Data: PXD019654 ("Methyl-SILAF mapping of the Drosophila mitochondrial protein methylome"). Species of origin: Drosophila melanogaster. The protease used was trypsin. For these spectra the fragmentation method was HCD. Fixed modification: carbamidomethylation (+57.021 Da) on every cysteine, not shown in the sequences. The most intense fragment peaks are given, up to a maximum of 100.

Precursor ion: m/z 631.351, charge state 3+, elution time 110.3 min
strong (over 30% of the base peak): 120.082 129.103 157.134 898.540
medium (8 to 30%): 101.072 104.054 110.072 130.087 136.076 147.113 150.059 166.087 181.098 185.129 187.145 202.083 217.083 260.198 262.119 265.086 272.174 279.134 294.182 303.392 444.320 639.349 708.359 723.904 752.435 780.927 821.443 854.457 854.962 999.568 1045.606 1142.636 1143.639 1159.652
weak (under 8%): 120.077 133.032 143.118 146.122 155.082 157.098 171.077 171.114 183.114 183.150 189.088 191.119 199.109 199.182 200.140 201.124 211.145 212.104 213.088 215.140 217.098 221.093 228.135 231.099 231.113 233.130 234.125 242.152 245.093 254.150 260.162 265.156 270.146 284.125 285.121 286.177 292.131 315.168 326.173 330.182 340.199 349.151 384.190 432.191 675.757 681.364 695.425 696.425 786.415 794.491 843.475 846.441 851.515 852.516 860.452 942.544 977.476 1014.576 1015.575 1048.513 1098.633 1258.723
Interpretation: LAFNSTVNFPNKDAILK
Estimated confidence: confident, 99%
Lower-ranked matches: none found
Modifications: none
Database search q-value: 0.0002
Source protein: Mitochondrial-processing peptidase subunit alpha (Mppa, Q7K3W2)
Protein's organism: Drosophila melanogaster
Order not fixed by the main ion series: L1-A2, S5-T6, P10-D13
Fragment annotation: 120.082 Imm-F, 129.103 y1-H2O+, 130.087 y1-NH3+, 147.113 y1+, 157.134 a2+, 185.129 b2+, 187.145 y3++, 260.198 y2+, 315.168 internal TVN, 340.199 internal PNK, 349.151 internal FNS, 444.320 y4+, 639.349 internal PNKDAI, 723.904 y13++, 780.927 y14++, 854.457 y15++, 854.962 y15++ M+1, 898.540 y8+, 977.476 b9-NH3+, 1045.606 y9+, 1159.652 y10+, 1258.723 y11+